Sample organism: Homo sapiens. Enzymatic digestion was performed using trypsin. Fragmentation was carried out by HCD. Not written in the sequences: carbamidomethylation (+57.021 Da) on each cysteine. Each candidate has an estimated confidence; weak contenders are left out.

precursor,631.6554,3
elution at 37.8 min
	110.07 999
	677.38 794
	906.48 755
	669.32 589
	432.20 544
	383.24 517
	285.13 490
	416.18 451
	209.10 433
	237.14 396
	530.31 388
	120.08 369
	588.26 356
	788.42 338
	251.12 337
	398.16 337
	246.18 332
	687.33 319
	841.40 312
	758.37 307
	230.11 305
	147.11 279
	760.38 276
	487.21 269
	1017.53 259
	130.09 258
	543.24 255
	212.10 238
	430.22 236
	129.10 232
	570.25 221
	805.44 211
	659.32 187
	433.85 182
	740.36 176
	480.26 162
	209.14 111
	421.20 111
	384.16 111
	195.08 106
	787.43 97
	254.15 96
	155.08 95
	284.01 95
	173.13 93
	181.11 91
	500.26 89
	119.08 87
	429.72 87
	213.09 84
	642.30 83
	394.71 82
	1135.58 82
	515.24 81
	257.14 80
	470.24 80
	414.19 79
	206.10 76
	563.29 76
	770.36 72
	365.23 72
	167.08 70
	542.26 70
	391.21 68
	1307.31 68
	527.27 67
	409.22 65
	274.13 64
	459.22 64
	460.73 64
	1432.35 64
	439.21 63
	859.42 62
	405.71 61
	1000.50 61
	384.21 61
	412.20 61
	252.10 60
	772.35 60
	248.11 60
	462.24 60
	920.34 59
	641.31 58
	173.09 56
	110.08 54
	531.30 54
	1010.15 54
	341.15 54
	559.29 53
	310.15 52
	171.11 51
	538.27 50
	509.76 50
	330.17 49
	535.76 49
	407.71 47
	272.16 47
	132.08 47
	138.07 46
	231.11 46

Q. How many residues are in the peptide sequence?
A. 16 residues.

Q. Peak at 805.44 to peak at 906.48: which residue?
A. Here the gap is 101.04, a match for threonine (T) with its residue mass of 101.05.

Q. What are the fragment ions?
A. 110.07 is imm H; 677.38 is y5; 906.48 is y7; 669.32 is b6-H2O; 432.20 is internal FFH; 383.24 is y3; 285.13 is internal FH; 416.18 is b3; 209.10 is internal HA; 237.14 is internal HV; 530.31 is y4; 120.08 is imm F; 588.26 is b5; 788.42 is y6-NH3; 251.12 is a2; 398.16 is b3-H2O; 246.18 is y2; 687.33 is b6; 841.40 is b8-H2O; 758.37 is b7; 230.11 is internal TQ; 147.11 is y1; 487.21 is b4; 1017.53 is y8-NH3; 130.09 is y1-NH3; 212.10 is internal TQ-H2O; 430.22 is b8^2; 129.10 is y1-H2O; 570.25 is b5-H2O; 805.44 is y6; 740.36 is b7-H2O; 209.14 is internal HV-CO; 421.20 is b8-H2O^2; 155.08 is internal AT-H2O; 181.11 is internal HA-CO; 394.71 is y6-NH3^2; 1135.58 is y9; 257.14 is y4-NH3^2; 365.23 is y3-H2O; 409.22 is internal HATV; 459.22 is a4; 859.42 is b8; 384.21 is internal FHV; 173.09 is internal AT; 559.29 is y9-H2O^2; 310.15 is internal HAT; 171.11 is internal VA; 535.76 is b10-H2O^2

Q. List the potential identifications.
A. MFHATVATQTQFFHVK
Est. probability: 99%
Could also be: -

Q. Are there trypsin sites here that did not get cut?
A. No missed sites.